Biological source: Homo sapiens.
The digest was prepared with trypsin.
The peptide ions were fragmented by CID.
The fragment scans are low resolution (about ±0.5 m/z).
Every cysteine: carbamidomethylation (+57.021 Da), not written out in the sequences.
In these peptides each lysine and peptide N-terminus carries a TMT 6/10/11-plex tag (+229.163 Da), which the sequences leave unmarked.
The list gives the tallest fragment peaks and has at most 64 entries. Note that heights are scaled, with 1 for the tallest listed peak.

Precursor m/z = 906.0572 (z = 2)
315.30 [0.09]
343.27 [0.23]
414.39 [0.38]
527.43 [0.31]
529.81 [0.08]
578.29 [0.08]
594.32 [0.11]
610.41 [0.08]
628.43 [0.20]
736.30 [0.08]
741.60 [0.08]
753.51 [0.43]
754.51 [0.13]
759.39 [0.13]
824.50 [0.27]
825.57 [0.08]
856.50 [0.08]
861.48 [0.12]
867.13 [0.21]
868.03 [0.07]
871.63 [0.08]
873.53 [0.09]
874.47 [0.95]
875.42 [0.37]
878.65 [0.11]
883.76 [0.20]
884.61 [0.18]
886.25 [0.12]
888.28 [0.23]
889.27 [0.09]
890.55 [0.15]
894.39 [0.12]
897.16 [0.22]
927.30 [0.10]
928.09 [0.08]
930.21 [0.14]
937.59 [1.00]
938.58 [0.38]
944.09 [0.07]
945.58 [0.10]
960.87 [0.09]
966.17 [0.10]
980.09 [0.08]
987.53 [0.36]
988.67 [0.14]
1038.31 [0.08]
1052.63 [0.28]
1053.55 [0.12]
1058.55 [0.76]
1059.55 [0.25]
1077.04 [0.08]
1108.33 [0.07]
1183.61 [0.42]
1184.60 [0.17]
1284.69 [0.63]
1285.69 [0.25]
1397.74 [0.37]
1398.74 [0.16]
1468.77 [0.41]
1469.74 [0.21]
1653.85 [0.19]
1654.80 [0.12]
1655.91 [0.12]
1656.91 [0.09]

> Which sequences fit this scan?
LALTMDLAPLLLAAR (99%)

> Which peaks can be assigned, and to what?
315.30: a1, 343.27: b1, 414.39: b2, 527.43: b3, 610.41: b4-18, 628.43: b4, 741.60: b5-18, 753.51: y7, 754.51: y7 M+1, 759.39: b5, 824.50: y8, 825.57: y8 M+1, 856.50: b6-18, 874.47: b6, 875.42: b6 M+1, 897.16: parent-18^2+, 937.59: y9, 938.58: y9 M+1, 987.53: b7, 988.67: b7 M+1, 1052.63: y10, 1053.55: y10 M+1, 1058.55: b8, 1059.55: b8 M+1, 1183.61: y11, 1184.60: y11 M+1, 1284.69: y12, 1285.69: y12 M+1, 1397.74: y13, 1398.74: y13 M+1, 1468.77: y14, 1469.74: y14 M+1

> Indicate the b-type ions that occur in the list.
b1, b2, b3, b4, b5, b6, b7 and b8.

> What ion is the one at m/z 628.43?
Peak m/z 628.43 -> b4: the first 4 residues (LALT), charge 1+.